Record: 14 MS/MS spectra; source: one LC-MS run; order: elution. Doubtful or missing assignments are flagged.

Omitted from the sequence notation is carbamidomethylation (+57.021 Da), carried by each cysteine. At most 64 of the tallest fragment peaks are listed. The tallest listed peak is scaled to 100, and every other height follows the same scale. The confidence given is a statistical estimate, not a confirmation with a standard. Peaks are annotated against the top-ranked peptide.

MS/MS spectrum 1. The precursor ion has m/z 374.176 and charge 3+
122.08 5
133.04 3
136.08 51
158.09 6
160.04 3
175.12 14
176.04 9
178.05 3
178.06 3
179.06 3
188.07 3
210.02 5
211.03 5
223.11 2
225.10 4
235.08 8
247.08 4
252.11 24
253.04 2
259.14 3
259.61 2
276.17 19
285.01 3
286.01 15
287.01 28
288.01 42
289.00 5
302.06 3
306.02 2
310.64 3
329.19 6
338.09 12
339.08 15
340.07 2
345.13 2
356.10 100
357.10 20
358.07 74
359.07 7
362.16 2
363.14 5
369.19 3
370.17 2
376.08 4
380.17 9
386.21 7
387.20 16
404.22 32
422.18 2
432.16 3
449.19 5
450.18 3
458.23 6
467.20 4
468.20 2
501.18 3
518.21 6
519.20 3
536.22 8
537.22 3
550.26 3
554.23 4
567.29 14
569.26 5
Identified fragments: [(136.08, "imm(Y)"), (158.09, "y1-NH3"), (175.12, "y1"), (225.10, "b4-H2O++"), (235.08, "b2-NH3"), (252.11, "b2"), (259.14, "y2-NH3"), (276.17, "y2"), (362.16, "b3-H2O"), (363.14, "b3-NH3"), (380.17, "b3"), (386.21, "y3-H2O"), (387.20, "y3-NH3"), (404.22, "y3"), (449.19, "b4-H2O"), (467.20, "b4"), (536.22, "b5-H2O"), (550.26, "y4-NH3"), (554.23, "b5"), (567.29, "y4")]
Best match: NHQSSYQTR 0.99
Elemental formula: C45H69N17O17; Bond coverage: 7 of 8; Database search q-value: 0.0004; Order taken from the database: N1-H2

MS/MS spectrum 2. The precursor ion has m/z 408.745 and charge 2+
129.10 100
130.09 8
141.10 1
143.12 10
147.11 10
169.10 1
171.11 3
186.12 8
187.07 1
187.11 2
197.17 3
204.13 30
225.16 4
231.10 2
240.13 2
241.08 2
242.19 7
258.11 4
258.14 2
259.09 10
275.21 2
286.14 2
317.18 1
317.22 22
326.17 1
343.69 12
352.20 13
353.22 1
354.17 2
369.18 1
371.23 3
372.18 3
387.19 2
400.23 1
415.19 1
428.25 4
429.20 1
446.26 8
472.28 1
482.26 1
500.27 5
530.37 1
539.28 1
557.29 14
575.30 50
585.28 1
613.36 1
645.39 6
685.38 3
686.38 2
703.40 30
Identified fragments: [(129.10, "y1-H2O"), (130.09, "y1-NH3"), (143.12, "internal IG-CO"), (147.11, "y1"), (171.11, "internal IG"), (186.12, "y2-H2O"), (187.11, "y2-NH3"), (204.13, "y2"), (225.16, "b2-NH3"), (231.10, "internal EE-CO"), (240.13, "internal KE-H2O"), (241.08, "internal EE-H2O"), (242.19, "b2"), (258.14, "internal KE"), (259.09, "internal EE"), (317.22, "y3"), (343.69, "y6-NH3++"), (352.20, "y6++"), (353.22, "b3-H2O"), (354.17, "internal EEI-H2O"), (369.18, "internal KEE-H2O"), (371.23, "b3"), (372.18, "internal EEI"), (387.19, "internal KEE"), (400.23, "precursor-NH3++"), (428.25, "y4-H2O"), (429.20, "internal EEIG"), (446.26, "y4"), (472.28, "a4"), (482.26, "b4-H2O"), (500.27, "b4"), (557.29, "y5-H2O"), (575.30, "y5"), (613.36, "b5"), (685.38, "y6-H2O"), (686.38, "y6-NH3"), (703.40, "y6")]
Best match: LKEEIGK 0.99
Elemental formula: C36H65N9O12; Bond coverage: 6 of 6; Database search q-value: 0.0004; Order taken from the database: none

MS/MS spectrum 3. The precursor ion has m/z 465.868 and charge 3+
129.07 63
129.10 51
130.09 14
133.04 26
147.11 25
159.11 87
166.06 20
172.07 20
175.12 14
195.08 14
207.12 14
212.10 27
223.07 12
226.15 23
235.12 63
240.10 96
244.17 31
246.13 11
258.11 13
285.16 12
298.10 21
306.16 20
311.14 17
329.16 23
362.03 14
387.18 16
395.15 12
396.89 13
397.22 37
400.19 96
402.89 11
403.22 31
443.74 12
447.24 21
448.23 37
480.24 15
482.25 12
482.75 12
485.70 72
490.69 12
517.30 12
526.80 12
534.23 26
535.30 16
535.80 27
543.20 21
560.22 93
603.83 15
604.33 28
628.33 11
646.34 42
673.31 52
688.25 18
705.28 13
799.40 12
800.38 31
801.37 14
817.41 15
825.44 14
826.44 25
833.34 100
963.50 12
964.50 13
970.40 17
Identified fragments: none made
Best match: unidentified

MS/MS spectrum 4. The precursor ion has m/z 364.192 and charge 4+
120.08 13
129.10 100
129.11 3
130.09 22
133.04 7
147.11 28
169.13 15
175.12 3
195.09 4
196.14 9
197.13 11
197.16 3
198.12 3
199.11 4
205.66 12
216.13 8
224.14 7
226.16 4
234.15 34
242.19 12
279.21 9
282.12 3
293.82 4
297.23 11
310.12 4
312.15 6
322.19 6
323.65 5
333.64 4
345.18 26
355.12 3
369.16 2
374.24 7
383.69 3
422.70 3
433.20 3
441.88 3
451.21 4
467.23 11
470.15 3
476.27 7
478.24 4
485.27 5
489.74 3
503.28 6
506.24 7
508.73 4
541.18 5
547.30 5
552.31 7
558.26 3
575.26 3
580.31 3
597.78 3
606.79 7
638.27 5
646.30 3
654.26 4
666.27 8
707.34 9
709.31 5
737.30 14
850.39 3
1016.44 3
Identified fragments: [(129.10, "y1-H2O"), (130.09, "y1-NH3"), (133.04, "imm(C(cam))"), (147.11, "y1"), (216.13, "y2-H2O"), (234.15, "y2"), (242.19, "b2"), (310.12, "internal DGH"), (312.15, "internal PVD"), (345.18, "y3-H2O"), (355.12, "internal GHC"), (422.70, "y7++"), (451.21, "y8++"), (470.15, "internal DGHC"), (476.27, "y4"), (489.74, "b9++"), (506.24, "internal PVDGH"), (508.73, "y9++"), (547.30, "y5"), (558.26, "y10++"), (597.78, "y11-H2O++"), (606.79, "y11++"), (666.27, "internal PVDGHC"), (707.34, "y6"), (1016.44, "y9")]
Best match: LKPVDGHCALESK 0.99
Elemental formula: C62H104N18O20S; Bond coverage: 10 of 12; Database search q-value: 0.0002; Order taken from the database: L1-K2, L10-E11

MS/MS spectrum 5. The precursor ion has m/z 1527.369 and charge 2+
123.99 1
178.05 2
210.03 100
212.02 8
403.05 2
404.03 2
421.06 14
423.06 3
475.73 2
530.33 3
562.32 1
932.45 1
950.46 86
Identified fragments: none made
Best match: no reliable match

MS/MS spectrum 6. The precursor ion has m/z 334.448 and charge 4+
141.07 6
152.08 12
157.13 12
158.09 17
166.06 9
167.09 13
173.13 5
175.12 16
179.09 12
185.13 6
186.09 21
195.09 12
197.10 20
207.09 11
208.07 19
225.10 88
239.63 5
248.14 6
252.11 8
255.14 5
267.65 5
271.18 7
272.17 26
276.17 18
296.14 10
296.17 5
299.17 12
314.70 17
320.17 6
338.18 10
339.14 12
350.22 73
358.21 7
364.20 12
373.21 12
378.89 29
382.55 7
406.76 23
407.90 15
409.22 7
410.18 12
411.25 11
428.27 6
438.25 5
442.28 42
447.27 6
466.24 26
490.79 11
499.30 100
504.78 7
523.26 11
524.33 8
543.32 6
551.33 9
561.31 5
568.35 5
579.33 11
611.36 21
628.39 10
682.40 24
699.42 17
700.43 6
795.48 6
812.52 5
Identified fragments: [(157.13, "internal AI-CO"), (158.09, "y1-NH3"), (173.13, "a2"), (175.12, "y1"), (185.13, "internal AI"), (186.09, "internal NA"), (197.10, "internal SH-CO"), (207.09, "internal SH-H2O"), (225.10, "internal SH"), (252.11, "internal HN"), (255.14, "y2-NH3"), (271.18, "y4++"), (272.17, "y2"), (299.17, "internal NAI"), (314.70, "y5++"), (320.17, "b3-H2O"), (338.18, "b3"), (339.14, "internal SHN"), (350.22, "y6++"), (378.89, "y10+++"), (406.76, "y7++"), (407.90, "y11+++"), (410.18, "internal SHNA"), (411.25, "y3-NH3"), (428.27, "y3"), (442.28, "y8++"), (490.79, "y9-NH3++"), (499.30, "y9++"), (523.26, "b5"), (524.33, "y4-NH3"), (611.36, "y5-NH3"), (628.39, "y5"), (682.40, "y6-NH3"), (699.42, "y6"), (795.48, "y7-NH3")]
Best match: LSHNAIASLRPR 0.99
Elemental formula: C57H99N21O16; Bond coverage: 11 of 11; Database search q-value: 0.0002; Order taken from the database: none

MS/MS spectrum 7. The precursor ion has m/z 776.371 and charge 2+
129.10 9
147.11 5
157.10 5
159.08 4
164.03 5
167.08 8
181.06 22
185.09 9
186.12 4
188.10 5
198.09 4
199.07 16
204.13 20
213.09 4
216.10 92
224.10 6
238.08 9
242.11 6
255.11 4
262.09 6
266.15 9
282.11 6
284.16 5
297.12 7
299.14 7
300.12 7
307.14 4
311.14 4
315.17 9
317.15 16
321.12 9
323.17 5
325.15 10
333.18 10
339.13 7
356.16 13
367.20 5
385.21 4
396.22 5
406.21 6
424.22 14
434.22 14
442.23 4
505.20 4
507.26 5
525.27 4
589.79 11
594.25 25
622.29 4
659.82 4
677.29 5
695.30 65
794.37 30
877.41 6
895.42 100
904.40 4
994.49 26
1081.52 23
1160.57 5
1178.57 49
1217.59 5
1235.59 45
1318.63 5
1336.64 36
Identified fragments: [(129.10, "y1-H2O"), (147.11, "y1"), (157.10, "internal PS-CO"), (159.08, "internal TG"), (167.08, "internal PS-H2O"), (185.09, "internal PS"), (186.12, "y2-H2O"), (188.10, "a2"), (198.09, "b2-H2O"), (199.07, "b2-NH3"), (204.13, "y2"), (216.10, "b2"), (224.10, "internal GPS-H2O"), (242.11, "internal GPS"), (262.09, "internal TC"), (266.15, "internal PSV-H2O"), (284.16, "internal PSV"), (299.14, "b3-H2O"), (300.12, "b3-NH3"), (315.17, "y3-H2O"), (317.15, "b3"), (333.18, "y3"), (356.16, "b4-H2O"), (385.21, "internal PSVT"), (434.22, "y4"), (589.79, "y11++"), (594.25, "y5"), (659.82, "y13-H2O++"), (677.29, "y6-H2O"), (695.30, "y6"), (794.37, "y7"), (877.41, "y8-H2O"), (895.42, "y8"), (994.49, "y9"), (1081.52, "y10"), (1178.57, "y11"), (1217.59, "y12-H2O"), (1235.59, "y12"), (1318.63, "y13-H2O"), (1336.64, "y13")]
Best match: SQTGPSVTVTCTEGK 0.99
Elemental formula: C62H106N18O26S; Bond coverage: 13 of 14; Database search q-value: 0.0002; Order taken from the database: S1-Q2

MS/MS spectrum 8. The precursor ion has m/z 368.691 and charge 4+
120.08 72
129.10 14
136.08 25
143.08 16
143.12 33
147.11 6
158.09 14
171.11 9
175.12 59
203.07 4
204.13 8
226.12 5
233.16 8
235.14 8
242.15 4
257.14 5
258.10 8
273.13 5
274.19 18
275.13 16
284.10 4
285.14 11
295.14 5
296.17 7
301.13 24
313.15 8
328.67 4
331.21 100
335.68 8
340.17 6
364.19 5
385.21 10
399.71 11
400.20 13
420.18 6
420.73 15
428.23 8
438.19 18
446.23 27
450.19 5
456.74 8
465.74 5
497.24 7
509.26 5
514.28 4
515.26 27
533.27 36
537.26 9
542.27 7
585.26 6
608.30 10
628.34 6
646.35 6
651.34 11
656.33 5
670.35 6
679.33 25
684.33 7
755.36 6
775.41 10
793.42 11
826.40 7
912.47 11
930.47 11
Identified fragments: [(120.08, "imm(F)"), (136.08, "imm(Y)"), (143.08, "b2"), (143.12, "internal AV-CO"), (158.09, "y1-NH3"), (171.11, "internal AV"), (175.12, "y1"), (203.07, "internal SD"), (242.15, "b3"), (257.14, "internal HF-CO"), (273.13, "internal YH-CO"), (274.19, "y2"), (275.13, "internal HH"), (285.14, "internal HF"), (301.13, "internal YH"), (331.21, "y3"), (340.17, "b6++"), (364.19, "precursor-H2O++++"), (428.23, "y4-H2O"), (438.19, "internal YHH"), (446.23, "y4"), (456.74, "y8-H2O++"), (465.74, "y8++"), (514.28, "a5"), (515.26, "y5-H2O"), (533.27, "y5"), (537.26, "internal VYHH"), (542.27, "b5"), (585.26, "internal YHHF"), (628.34, "y6-H2O"), (646.35, "y6"), (651.34, "a6"), (656.33, "y11-H2O++"), (679.33, "b6"), (775.41, "y7-H2O"), (793.42, "y7"), (826.40, "b7"), (912.47, "y8-H2O"), (930.47, "y8")]
Best match: AAVYHHFISDGVR 0.99
Elemental formula: C67H98N20O18; Bond coverage: 10 of 12; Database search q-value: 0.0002; Order taken from the database: Y4-H5

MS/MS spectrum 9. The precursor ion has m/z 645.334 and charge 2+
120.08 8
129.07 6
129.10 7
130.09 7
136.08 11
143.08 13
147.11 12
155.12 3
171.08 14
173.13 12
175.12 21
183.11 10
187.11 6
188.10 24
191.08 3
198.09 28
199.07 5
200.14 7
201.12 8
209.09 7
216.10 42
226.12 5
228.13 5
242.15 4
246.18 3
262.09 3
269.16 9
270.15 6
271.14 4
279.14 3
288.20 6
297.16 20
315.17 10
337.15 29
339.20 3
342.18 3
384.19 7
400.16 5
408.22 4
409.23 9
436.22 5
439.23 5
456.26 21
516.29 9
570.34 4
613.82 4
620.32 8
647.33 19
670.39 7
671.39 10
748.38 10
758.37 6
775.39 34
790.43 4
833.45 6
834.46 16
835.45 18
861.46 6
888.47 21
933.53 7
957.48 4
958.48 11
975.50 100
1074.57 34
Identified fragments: none made
Best match: no reliable match

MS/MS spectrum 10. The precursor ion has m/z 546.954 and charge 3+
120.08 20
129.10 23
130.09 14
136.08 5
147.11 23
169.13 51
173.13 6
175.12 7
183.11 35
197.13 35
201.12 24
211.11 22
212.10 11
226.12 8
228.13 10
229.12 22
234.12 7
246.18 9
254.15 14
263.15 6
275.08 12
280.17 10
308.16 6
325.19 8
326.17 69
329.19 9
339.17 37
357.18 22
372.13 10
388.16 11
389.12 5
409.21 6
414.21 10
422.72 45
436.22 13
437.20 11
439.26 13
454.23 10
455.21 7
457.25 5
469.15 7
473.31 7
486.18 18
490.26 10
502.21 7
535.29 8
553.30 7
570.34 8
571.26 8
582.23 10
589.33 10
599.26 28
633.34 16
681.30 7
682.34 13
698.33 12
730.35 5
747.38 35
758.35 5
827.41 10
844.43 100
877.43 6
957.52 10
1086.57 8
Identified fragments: [(129.10, "y1-H2O"), (130.09, "y1-NH3"), (147.11, "y1"), (169.13, "internal PV-CO"), (197.13, "internal PV"), (201.12, "a2"), (211.11, "b2-H2O"), (212.10, "internal PN"), (226.12, "internal QP"), (228.13, "internal VQ"), (229.12, "b2"), (246.18, "y2"), (275.08, "internal NC"), (308.16, "internal PVE-H2O"), (325.19, "internal VQP"), (326.17, "internal PVE"), (339.17, "b3-H2O"), (357.18, "b3"), (372.13, "internal PNC"), (388.16, "internal CNL"), (389.12, "internal NCN"), (414.21, "y7-NH3++"), (422.72, "y7++"), (436.22, "b4-H2O"), (437.20, "b4-NH3"), (439.26, "internal PVEL"), (454.23, "b4"), (473.31, "y4"), (486.18, "internal PNCN"), (502.21, "internal NCNL"), (535.29, "b5-H2O"), (553.30, "b5"), (599.26, "internal PNCNL"), (633.34, "y5"), (682.34, "b6"), (698.33, "internal PNCNLV"), (730.35, "y6-NH3"), (747.38, "y6"), (827.41, "y7-NH3"), (844.43, "y7"), (957.52, "y8"), (1086.57, "y9")]
Best match: EVQPVELPNCNLVK 0.99
Elemental formula: C71H119N19O23S; Bond coverage: 11 of 13; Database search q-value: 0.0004; Order taken from the database: E1-V2, N11-L12

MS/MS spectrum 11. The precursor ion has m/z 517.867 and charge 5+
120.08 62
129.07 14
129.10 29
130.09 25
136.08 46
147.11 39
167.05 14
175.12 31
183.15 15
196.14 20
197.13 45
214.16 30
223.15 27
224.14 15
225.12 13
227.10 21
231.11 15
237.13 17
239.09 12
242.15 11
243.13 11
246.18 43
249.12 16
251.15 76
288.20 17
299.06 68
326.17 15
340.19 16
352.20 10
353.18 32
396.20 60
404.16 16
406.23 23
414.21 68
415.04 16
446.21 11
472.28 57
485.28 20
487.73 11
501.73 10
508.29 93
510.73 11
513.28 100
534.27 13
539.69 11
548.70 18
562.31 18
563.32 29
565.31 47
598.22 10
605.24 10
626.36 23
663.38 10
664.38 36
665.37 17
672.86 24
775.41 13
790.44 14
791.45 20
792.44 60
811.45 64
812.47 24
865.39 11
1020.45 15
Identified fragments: [(120.08, "imm(F)"), (129.10, "y1-H2O"), (130.09, "y1-NH3"), (136.08, "imm(Y)"), (147.11, "y1"), (223.15, "a2"), (225.12, "internal LE-H2O"), (227.10, "internal EP"), (243.13, "internal LE"), (246.18, "y2"), (251.15, "b2"), (326.17, "internal PEV"), (340.19, "internal EPL"), (396.20, "b3-H2O"), (406.23, "y7++"), (414.21, "b3"), (472.28, "y4"), (485.28, "a4"), (513.28, "b4"), (534.27, "internal PGIHE"), (626.36, "b5"), (672.86, "y12++"), (811.45, "y7")]
Best match: HLYVLEFSDHPGIHEPLEPEVK 0.90
Elemental formula: C120H177N29O35; Bond coverage: 9 of 21; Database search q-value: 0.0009; Order taken from the database: H1-L2, E6-H10, P11-E15, P16-E18, P19-E20

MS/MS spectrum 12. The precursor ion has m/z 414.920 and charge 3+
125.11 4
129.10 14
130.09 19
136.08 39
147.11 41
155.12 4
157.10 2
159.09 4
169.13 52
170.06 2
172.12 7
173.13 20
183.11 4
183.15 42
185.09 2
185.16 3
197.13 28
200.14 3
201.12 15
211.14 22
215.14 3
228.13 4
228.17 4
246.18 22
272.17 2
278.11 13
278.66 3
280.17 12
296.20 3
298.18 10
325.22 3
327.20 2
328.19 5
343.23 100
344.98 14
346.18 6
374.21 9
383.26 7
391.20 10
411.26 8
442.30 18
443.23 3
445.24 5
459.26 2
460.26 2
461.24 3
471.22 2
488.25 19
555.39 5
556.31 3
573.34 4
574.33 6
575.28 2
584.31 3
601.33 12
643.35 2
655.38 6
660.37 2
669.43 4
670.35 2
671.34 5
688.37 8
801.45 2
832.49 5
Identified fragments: [(129.10, "y1-H2O"), (130.09, "y1-NH3"), (136.08, "imm(Y)"), (147.11, "y1"), (157.10, "internal SP-CO"), (169.13, "internal VP-CO"), (172.12, "y3++"), (173.13, "a2"), (183.11, "b2-H2O"), (183.15, "internal PI-CO"), (185.09, "internal SP"), (197.13, "internal VP"), (200.14, "internal NL-CO"), (201.12, "b2"), (211.14, "internal PI"), (228.13, "internal NL"), (228.17, "y2-H2O"), (246.18, "y2"), (278.11, "internal YN"), (280.17, "b3-H2O"), (296.20, "internal VPV"), (298.18, "b3"), (325.22, "y3-H2O"), (327.20, "internal NLV"), (343.23, "y3"), (374.21, "internal PIY"), (383.26, "a4"), (391.20, "internal IYN"), (411.26, "b4"), (442.30, "y4"), (461.24, "internal SPIY"), (488.25, "internal PIYN"), (555.39, "y5"), (556.31, "b5-H2O"), (574.33, "b5"), (601.33, "internal PIYNL"), (660.37, "a6"), (669.43, "y6"), (670.35, "b6-H2O"), (671.34, "b6-NH3"), (688.37, "b6"), (801.45, "b7"), (832.49, "y7")]
Best match: LSPIYNLVPVK 0.99
Elemental formula: C60H99N13O15; Bond coverage: 9 of 10; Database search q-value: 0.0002; Order taken from the database: L1-S2

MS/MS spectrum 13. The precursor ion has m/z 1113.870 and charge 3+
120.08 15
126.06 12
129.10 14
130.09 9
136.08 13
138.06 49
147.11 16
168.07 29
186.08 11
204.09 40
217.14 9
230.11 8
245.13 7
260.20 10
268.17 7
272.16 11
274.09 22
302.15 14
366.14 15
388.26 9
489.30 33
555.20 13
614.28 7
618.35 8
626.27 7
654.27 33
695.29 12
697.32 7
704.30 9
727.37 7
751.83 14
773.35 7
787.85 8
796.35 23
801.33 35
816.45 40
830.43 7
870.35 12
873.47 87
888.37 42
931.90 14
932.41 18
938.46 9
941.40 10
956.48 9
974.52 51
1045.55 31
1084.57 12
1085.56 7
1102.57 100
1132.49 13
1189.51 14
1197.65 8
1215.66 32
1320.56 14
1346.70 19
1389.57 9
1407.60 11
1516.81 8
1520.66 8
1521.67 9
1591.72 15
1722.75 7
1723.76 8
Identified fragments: [(120.08, "imm(F)"), (129.10, "y1-H2O"), (130.09, "y1-NH3"), (147.11, "y1"), (217.14, "internal PF-CO"), (230.11, "internal TQ"), (245.13, "internal PF"), (260.20, "y2"), (272.16, "internal SLA"), (302.15, "internal PFG"), (388.26, "y3"), (489.30, "y4"), (555.20, "b5"), (618.35, "y5"), (626.27, "a6"), (654.27, "b6"), (695.29, "b13-H2O++"), (751.83, "b14-H2O++"), (787.85, "b15-NH3++"), (796.35, "b15++"), (801.33, "b7"), (816.45, "y7"), (870.35, "b8-H2O"), (873.47, "y8"), (888.37, "b8"), (931.90, "b18-H2O++"), (932.41, "b18-NH3++"), (974.52, "y9"), (1045.55, "y10"), (1084.57, "y11-H2O"), (1085.56, "y11-NH3"), (1102.57, "y11"), (1132.49, "b10"), (1189.51, "b11"), (1197.65, "y12-H2O"), (1215.66, "y12"), (1320.56, "b12"), (1346.70, "y13"), (1389.57, "b13-H2O"), (1407.60, "b13"), (1516.81, "y15"), (1520.66, "b14"), (1521.67, "b14 isotope"), (1591.72, "b15"), (1722.75, "b16"), (1723.76, "b16 isotope")]
Best match: HDGNMVFSPFGMSLAMTGLMLGATGPTETQIK 0.99
Elemental formula: C145H231N37O45S4; Bond coverage: 24 of 31; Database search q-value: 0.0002; Order taken from the database: H1-M5, P9-F10, G18-L19, P26-T27

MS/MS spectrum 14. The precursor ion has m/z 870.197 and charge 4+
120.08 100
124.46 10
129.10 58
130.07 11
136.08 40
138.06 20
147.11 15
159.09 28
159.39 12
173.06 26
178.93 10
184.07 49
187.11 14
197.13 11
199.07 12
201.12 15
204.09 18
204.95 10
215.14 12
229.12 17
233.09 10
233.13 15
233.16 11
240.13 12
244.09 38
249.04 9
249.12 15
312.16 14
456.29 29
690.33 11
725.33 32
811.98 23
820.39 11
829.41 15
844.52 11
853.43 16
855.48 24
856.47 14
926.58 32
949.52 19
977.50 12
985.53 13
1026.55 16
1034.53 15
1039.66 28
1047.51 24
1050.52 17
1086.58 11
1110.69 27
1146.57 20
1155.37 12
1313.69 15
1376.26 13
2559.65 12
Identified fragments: [(136.08, "imm(Y)"), (173.06, "b2"), (233.16, "y6+++"), (244.09, "b3"), (456.29, "y4"), (811.98, "y17++"), (855.48, "y18++"), (926.58, "y9"), (949.52, "y20++"), (1039.66, "y10"), (1110.69, "y11"), (1146.57, "b11")]
Best match: DGAIDLGYDLLMTMAGMSGGPMGLAISAALKPALR 0.90
Elemental formula: C151H253N39O46S4; Bond coverage: 11 of 34; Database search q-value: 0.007; Order taken from the database: D1-G2, I4-L11, M12-A15, G16-M17, G19-L24, S27-A29, L30-K31, P32-R35

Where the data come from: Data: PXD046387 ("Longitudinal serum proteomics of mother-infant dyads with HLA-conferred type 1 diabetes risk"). Taxonomy: Homo sapiens. Serum diluted in 8 M urea, reduced (DTT), alkylated (IAA), trypsin digested, SepPak desalted; 500 ng on EASY-nLC 1200 with 40 cm C18 column, Q Exactive HF, data-dependent top-15 HCD. The protein sample was treated with trypsin for digestion. The instrument was Q Exactive HF, and the fragmentation method was HCD.